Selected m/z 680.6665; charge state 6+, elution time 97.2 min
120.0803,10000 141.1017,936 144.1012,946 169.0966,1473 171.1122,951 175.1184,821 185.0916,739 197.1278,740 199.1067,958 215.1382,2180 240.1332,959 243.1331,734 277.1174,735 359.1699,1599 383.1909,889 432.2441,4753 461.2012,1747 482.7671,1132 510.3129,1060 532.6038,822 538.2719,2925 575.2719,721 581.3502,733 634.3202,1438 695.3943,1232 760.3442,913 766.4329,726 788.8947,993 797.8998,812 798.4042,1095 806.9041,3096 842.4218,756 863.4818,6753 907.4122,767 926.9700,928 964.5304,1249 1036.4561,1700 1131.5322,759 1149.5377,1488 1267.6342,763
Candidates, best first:
1. EIGTSSGQFELFVTTANSPFNPAAPTFDSTTPANAHVVR [probable]
Modified residues: none; Chemical formula: C181H272N48O60; Error: -3.8 ppm; Matched intensity: 92%; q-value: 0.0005; Protein's organism: Nitrososphaera viennensis; Order not fixed by the main ion series: E1-I2, G3-Q8, F12-A23, P25-F27, D28-T30, H36-V38
Peak annotations: 120.0803 (immonium F); 141.1017 (PA-CO internal); 169.0966 (PA internal); 171.1122 (IG internal); 175.1184 (y1); 185.0916 (SP internal); 199.1067 (PT internal); 215.1382 (a2); 240.1332 (PAA internal); 243.1331 (b2); 277.1174 (FE internal); 359.1699 (PFN internal); 383.1909 (b4-H2O); 432.2441 (y8²⁺); 461.2012 (PTFD internal); 482.7671 (y9²⁺); 510.3129 (y4); 538.2719 (y15³⁺); 581.3502 (y5); 634.3202 (y12²⁺); 695.3943 (y6); 760.3442 (b8); 766.4329 (y7); 797.8998 (y15-H2O²⁺); 798.4042 (y15-H2O²⁺ isotope); 806.9041 (y15²⁺); 842.4218 (y16²⁺); 863.4818 (y8); 907.4122 (b9); 964.5304 (y9); 1036.4561 (b10); 1131.5322 (b11-H2O); 1149.5377 (b11); 1267.6342 (y12)

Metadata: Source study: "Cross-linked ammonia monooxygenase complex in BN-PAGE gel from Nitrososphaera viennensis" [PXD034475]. The sample was taken from Nitrososphaera viennensis EN76. Recorded for this sample: strain: EN76; material: membrane protein complex (ammonia monooxygenase band); treatment: DSSO cross-linking; medium: freshwater medium with ammonium chloride and pyruvate, continuous culture; extract: DDM membrane extract, BN-PAGE band 7. The digest was prepared with trypsin. Fragmentation by HCD; spectra measured on Q Exactive HF.